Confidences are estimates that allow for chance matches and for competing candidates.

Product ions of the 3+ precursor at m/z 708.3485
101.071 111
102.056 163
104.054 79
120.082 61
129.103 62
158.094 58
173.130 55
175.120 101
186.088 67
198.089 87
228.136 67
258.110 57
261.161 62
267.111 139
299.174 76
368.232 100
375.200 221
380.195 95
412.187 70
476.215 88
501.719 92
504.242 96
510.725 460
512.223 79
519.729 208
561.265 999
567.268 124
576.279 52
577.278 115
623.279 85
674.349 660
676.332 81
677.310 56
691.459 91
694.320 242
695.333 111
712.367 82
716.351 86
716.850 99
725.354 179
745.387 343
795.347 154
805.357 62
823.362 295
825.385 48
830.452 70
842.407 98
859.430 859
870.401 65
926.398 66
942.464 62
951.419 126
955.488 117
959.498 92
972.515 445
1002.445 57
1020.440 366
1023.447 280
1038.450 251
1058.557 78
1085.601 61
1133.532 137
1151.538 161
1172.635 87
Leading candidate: unidentified

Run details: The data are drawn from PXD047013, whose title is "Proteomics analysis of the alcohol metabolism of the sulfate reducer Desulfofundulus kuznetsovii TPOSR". Source species: Desulfofundulus sp. TPOSR. The sample: strain: TPOSR (DSM 110707); genome: GCF_011393055.1; material: cells; treatment: lactate (20 mM) as electron donor; time: mid-exponential phase. Enzyme: trypsin. Spectra from Orbitrap Exploris 480, fragmentation method HCD.